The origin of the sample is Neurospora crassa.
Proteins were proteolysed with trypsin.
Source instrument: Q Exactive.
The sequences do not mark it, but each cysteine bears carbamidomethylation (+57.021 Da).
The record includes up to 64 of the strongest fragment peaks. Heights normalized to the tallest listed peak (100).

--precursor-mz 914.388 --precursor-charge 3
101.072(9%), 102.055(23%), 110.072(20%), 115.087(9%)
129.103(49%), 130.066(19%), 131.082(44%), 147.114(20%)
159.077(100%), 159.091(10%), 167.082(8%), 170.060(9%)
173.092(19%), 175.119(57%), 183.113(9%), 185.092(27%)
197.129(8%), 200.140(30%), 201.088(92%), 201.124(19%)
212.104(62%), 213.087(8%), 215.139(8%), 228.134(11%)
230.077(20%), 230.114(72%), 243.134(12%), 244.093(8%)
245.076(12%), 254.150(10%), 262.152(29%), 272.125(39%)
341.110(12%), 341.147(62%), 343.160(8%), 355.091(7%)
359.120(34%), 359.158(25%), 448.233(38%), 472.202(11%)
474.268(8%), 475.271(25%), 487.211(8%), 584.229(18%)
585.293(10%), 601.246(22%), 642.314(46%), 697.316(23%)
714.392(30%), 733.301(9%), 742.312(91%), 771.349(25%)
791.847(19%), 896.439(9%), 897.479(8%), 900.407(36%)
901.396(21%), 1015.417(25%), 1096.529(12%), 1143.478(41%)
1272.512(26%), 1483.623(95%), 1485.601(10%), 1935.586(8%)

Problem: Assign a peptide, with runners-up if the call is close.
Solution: SAAEAENDEIEVPNEGADEEGHWSR
Estimated confidence: 99%

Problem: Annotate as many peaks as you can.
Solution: 175.119 is y1 +R | 262.152 is y2 +S | 448.233 is y3 +W | 585.293 is y4 +H | 642.314 is y5 +G | 771.349 is y6 +E | 900.407 is y7 +E | 1015.417 is y8 +D | 1143.478 is y10 +GA | 1272.512 is y11 +E | 1483.623 is y13 +PN | 742.312 is y13 2+ | 791.847 is y14 2+ +V | 159.077 is b2 +SA | 230.114 is b3 +A | 359.158 is b4 +E | 733.301 is y13-H2O 2+ | 212.104 is b3-H2O | 341.147 is b4-H2O | 131.082 is a2 | 173.092 is internal-AE-CO | 197.129 is internal-VP | 201.088 is internal-AE | 215.139 is internal-EI-CO | 230.077 is internal-ND | 243.134 is internal-EI | 244.093 is internal-EN | 245.076 is internal-DE | 272.125 is internal-AAE | 341.110 is internal-END-H2O | 343.160 is internal-AAEA | 359.120 is internal-END | 472.202 is internal-NDEI | 584.229 is internal-PNEGAD | 102.055 is imm. E | 110.072 is imm. H | 159.091 is imm. W

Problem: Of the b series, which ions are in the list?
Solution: b2, b3 and b4.

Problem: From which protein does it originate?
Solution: Translation machinery-associated protein 20 (NCU08678, Q7S8V7), residues 137 to 161.

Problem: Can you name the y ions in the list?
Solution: y1, y2, y3, y4, y5, y6, y7, y8, y10, y11, y13 and y14.